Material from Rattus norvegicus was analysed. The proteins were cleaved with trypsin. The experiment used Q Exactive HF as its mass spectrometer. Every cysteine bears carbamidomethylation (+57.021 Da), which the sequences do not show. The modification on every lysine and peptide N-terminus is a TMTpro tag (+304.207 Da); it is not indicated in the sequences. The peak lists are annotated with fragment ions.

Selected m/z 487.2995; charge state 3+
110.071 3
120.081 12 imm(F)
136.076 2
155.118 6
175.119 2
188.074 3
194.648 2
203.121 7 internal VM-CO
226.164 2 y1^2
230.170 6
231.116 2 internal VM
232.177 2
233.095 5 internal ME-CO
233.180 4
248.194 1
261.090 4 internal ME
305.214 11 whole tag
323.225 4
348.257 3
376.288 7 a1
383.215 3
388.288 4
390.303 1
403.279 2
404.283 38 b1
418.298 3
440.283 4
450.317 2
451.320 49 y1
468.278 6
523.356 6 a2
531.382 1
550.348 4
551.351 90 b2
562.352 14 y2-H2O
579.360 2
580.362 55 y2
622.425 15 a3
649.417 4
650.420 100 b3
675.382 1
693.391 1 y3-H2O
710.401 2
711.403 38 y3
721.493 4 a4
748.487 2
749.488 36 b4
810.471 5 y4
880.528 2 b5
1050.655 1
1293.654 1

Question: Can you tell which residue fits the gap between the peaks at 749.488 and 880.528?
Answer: The observed gap, 131.040, agrees with the residue mass of methionine (M), 131.040.

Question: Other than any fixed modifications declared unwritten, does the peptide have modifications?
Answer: No, none to report.

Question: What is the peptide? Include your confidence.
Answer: VFVVMEK (99%)